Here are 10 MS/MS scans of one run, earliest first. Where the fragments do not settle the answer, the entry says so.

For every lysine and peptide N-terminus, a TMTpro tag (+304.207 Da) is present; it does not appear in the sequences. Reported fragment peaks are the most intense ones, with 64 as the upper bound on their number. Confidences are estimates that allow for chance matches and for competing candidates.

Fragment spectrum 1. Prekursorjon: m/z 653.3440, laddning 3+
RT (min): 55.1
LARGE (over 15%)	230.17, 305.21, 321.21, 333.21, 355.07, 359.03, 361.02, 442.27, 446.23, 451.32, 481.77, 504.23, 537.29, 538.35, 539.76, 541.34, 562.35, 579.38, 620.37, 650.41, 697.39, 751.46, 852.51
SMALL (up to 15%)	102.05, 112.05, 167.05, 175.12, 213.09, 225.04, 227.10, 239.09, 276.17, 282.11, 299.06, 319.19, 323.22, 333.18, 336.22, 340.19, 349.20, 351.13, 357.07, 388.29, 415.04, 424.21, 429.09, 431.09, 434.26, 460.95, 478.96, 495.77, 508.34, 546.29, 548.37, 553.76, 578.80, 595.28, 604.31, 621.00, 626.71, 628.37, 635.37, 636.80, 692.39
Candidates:
  HVSS(+79.97)PDVTTAQK (confidence 98%)
Neutral mass: 1957.010 Da
Marked peaks:
305.21	tag ion
349.20	b4-H3PO4 2+
442.27	b1
451.32	y1
504.23	b6 2+
541.34	b2
553.76	b7 2+
562.35	y2-NH3
579.38	y2
595.28	b8-H2O 2+
628.37	b3
650.41	y3
697.39	b4-H3PO4
751.46	y4
852.51	y5

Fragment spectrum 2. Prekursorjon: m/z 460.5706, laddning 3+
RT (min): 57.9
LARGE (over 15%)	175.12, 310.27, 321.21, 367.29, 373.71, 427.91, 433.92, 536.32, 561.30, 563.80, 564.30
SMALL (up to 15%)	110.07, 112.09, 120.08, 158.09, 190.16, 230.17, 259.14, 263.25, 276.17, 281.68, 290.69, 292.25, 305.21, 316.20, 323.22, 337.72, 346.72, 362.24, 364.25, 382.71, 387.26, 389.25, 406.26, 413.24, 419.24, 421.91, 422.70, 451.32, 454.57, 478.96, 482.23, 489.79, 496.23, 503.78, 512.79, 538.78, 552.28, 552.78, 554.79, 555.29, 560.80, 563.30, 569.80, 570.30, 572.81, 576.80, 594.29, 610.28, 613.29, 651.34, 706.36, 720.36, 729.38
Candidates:
  TRS(+79.97)DFLTR (confidence 99%)
Neutral mass: 1378.690 Da
Marked peaks:
112.09	Imm-R-NH3
120.08	Imm-F
158.09	y1-NH3
175.12	y1
259.14	y2-NH3
276.17	y2
281.68	b2 2+
305.21	tag ion
316.20	b3-H3PO4 2+
373.71	b4-H3PO4 2+
389.25	y3
406.26	b1
422.70	b4 2+
427.91	precursor-H3PO4 3+
454.57	precursor-H2O 3+
496.23	b5 2+
503.78	b6-H3PO4 2+
536.32	y4
594.29	b7-H2O 2+
651.34	y5
720.36	y6-H3PO4

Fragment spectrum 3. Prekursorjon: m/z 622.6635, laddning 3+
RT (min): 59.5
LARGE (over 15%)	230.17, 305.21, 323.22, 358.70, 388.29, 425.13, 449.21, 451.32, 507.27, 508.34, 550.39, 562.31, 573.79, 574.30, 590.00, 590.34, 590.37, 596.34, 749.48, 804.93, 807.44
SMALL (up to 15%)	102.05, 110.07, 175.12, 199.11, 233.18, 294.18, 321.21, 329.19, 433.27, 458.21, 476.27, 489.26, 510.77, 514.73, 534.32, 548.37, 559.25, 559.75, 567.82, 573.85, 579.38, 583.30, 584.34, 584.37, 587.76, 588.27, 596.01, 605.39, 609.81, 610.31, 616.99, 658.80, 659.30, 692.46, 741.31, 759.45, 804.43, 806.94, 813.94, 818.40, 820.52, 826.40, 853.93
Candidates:
  RGS(+79.97)ETMAGAAVK (confidence 98%)
Neutral mass: 1864.969 Da
Marked peaks:
102.05	Imm-E
294.18	b3-H3PO4 2+
305.21	tag ion
358.70	b4-H3PO4 2+
449.21	b5-H2O 2+
451.32	y1
458.21	b5 2+
514.73	b6-H2O 2+
550.39	y2
559.25	b7 2+
559.75	b7 2+ iso1
574.30	b9-H3PO4 2+
587.76	b8 2+
588.27	b8 2+ iso1
590.00	precursor-H3PO4 3+
609.81	b10-H3PO4 2+
610.31	b10-H3PO4 2+ iso1
658.80	b10 2+
659.30	b10 2+ iso1
692.46	y4
749.48	y5
820.52	y6

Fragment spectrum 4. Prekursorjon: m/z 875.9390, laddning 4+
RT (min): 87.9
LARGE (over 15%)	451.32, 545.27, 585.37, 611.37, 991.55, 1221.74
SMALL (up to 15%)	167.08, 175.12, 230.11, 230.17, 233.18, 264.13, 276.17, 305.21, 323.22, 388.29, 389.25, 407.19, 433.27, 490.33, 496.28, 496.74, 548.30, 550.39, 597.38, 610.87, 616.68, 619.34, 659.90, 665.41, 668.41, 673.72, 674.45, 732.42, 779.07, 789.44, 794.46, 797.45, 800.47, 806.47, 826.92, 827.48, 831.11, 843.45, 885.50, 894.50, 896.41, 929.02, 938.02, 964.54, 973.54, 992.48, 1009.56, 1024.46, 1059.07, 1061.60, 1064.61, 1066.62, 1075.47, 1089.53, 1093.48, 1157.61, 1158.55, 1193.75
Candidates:
  QDAIGKPPPSSTSAGNQS(+79.97)PPET(+79.97)PVLTR (confidence 50%)
  QDAIGKPPPSS(+79.97)TSAGNQSPPET(+79.97)PVLTR (confidence 25%)
  QDAIGKPPPSST(+79.97)SAGNQSPPET(+79.97)PVLTR (confidence 15%)
  QDAIGKPPPS(+79.97)STSAGNQSPPET(+79.97)PVLTR (confidence 5%)
The doubt is over which residue is modified.
Neutral mass: 3499.727 Da
Marked peaks under the best match:
175.12	y1
276.17	y2
305.21	tag ion
389.25	y3
433.27	b1
490.33	GK internal
496.28	y9-H3PO4 2+
496.74	y8 2+
545.27	y9 2+
548.30	b2
585.37	y5
611.37	b6 2+
619.34	b3
659.90	b7 2+
668.41	y6-H3PO4
674.45	AIGK internal
732.42	b4
789.44	b5
797.45	y7-H3PO4
800.47	b10 2+
885.50	b12-H2O 2+
894.50	b12 2+
929.02	b13-H2O 2+
938.02	b13 2+
964.54	b14-H2O 2+
973.54	b14 2+
991.55	y9-H3PO4
992.48	y8
1059.07	b16 2+
1089.53	y9
1157.61	b18-H3PO4 2+
1158.55	y10-H3PO4
1193.75	a6
1221.74	b6

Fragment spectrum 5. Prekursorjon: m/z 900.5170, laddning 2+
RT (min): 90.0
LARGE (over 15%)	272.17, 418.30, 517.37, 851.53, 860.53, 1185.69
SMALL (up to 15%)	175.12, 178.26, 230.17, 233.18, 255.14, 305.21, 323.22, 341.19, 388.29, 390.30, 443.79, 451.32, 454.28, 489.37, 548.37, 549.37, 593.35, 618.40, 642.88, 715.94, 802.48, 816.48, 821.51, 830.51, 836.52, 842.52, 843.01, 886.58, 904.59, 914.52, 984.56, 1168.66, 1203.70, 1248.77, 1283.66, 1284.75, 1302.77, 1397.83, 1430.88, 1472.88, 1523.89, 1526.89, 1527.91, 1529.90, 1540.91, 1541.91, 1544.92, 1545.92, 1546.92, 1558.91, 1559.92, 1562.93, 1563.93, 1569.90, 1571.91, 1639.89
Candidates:
  LVPSDKLS(+79.97)PR (confidence 99%)
Neutral mass: 1799.019 Da
Marked peaks:
175.12	y1
255.14	y2-NH3
272.17	y2
305.21	tag ion
341.19	y3-H3PO4
390.30	a1
418.30	b1
443.79	y5-H3PO4 2+
454.28	y4-H3PO4
489.37	a2
517.37	b2
593.35	y8-H3PO4 2+
642.88	y9-H3PO4 2+
715.94	b8-H3PO4 2+
816.48	b5
851.53	precursor-H3PO4 2+
886.58	y5-H3PO4
984.56	y5
1185.69	y8-H3PO4
1248.77	b6
1283.66	y8
1284.75	y9-H3PO4
1430.88	b8-H3PO4

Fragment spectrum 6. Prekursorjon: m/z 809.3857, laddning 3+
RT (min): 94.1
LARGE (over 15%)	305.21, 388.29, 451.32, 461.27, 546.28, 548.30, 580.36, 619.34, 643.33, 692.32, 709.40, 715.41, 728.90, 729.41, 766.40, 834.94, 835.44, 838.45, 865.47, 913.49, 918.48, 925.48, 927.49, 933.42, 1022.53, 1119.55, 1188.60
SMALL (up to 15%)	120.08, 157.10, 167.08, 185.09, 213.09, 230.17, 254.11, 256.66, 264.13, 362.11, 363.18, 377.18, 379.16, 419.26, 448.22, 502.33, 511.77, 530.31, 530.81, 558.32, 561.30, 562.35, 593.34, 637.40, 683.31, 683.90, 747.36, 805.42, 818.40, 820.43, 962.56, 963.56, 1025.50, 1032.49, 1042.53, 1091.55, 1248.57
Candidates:
  SS(+79.97)PPPLSGASEVDAGELGSER (confidence 80%)
  S(+79.97)SPPPLSGASEVDAGELGSER (confidence 10%)
The doubt is over which residue is modified.
Neutral mass: 2425.135 Da
Marked peaks under the best match:
305.21	tag ion
448.22	y4
461.27	b2-H3PO4
558.32	b3-H3PO4
561.30	y5
747.36	y7
818.40	y8
933.42	y9
1032.49	y10
1248.57	y12

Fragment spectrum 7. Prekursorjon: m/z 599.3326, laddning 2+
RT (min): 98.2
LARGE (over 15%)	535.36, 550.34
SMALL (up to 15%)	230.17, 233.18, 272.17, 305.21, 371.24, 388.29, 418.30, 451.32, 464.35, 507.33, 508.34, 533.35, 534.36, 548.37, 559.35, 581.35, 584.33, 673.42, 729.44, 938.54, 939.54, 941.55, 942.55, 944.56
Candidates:
  S(+79.97)LLEVPR (confidence 25%)
  anything else (confidence 75%)
Neutral mass: 1196.651 Da
Marked peaks:
272.17	y2
305.21	tag ion
371.24	y3
550.34	precursor-H3PO4 2+
729.44	b4-H3PO4

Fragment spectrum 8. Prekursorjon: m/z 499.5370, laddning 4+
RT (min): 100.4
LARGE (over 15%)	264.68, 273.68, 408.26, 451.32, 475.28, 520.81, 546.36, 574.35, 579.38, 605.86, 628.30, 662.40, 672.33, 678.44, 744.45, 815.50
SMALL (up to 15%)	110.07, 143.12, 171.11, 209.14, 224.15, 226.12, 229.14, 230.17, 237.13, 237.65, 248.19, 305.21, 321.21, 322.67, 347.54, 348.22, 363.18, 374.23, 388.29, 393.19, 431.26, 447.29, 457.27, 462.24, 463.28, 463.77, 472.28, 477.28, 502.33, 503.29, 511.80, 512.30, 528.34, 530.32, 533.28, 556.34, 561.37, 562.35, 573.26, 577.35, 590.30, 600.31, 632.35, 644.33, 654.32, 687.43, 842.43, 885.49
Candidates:
  S(+79.97)TVLGLPQHVQK (confidence 90%)
  ST(+79.97)VLGLPQHVQK (confidence 10%)
The doubt is over which residue is modified.
Neutral mass: 1994.119 Da
Marked peaks under the best match:
110.07	Imm-H
143.12	LG-CO internal
171.11	LG internal
209.14	HV-CO internal
226.12	PQ internal
237.13	HV internal
305.21	tag ion
347.54	y6 3+
363.18	PQH internal
408.26	y4 2+
451.32	y1
462.24	PQHV internal
463.77	y5-NH3 2+
472.28	y5 2+
475.28	b2-H3PO4
512.30	y6-NH3 2+
520.81	y6 2+
561.37	y2-H2O
562.35	y2-NH3
573.26	b2
574.35	b3-H3PO4
577.35	y7 2+
579.38	y2
590.30	PQHVQ internal
605.86	y8 2+
644.33	a3
654.32	b3-H2O
662.40	y9 2+
672.33	b3
678.44	y3
687.43	b4-H3PO4
744.45	b5-H3PO4
815.50	y4
842.43	b5

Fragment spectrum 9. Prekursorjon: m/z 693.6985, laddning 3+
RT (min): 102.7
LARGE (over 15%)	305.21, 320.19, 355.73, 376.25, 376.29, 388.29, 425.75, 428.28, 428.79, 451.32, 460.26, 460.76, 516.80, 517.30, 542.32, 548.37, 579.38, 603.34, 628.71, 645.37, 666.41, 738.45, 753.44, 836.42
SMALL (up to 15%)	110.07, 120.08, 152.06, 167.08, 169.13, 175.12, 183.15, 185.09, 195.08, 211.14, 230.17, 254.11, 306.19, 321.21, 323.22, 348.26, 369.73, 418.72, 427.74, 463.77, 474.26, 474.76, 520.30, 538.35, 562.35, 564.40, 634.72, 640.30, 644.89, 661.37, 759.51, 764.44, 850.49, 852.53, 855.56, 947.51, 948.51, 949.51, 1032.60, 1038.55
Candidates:
  APS(+79.97)PVLLS(+79.97)PSSQK (confidence 99%)
Neutral mass: 2078.074 Da
Marked peaks:
167.08	PS-H2O internal
185.09	PS internal
305.21	tag ion
348.26	a1
376.25	b1
425.75	y5 2+
451.32	y1
460.26	y6-H3PO4 2+
516.80	y7-H3PO4 2+
517.30	y7-H3PO4 2+ iso1
542.32	b3-H3PO4
562.35	y2-NH3
579.38	y2
640.30	b3
666.41	y3
738.45	b5-H3PO4
753.44	y4
836.42	b5
850.49	y5
949.51	b6
1032.60	y7-H3PO4

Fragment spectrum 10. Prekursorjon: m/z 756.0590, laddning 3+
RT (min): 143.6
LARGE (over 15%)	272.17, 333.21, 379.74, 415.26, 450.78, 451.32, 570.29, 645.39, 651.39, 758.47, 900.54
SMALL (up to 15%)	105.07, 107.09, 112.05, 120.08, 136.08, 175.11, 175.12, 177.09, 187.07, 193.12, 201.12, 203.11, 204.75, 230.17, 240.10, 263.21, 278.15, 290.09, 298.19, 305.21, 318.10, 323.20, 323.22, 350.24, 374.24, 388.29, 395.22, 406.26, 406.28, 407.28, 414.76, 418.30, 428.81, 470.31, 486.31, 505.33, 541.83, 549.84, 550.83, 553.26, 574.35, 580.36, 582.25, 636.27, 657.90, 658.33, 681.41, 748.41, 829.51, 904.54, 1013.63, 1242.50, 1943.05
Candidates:
  TPAALAALSLTGSGT(+79.97)PPTAAN (confidence 50%)
  TPAALAALSLTGS(+79.97)GTPPTAAN (confidence 30%)
  TPAALAALS(+79.97)LTGSGTPPTAAN (confidence 5%)
  anything else (confidence 15%)
The doubt is over which residue is modified.
Neutral mass: 2265.155 Da
Marked peaks under the best match:
187.07	y2-NH3
305.21	tag ion
406.26	b1
553.26	y6-NH3
570.29	y6
574.35	b3
645.39	b4
758.47	b5
829.51	b6
900.54	b7
1013.63	b8

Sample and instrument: The sample: fraction: 1. The protein sample was treated with trypsin for digestion. Fragmentation type: HCD.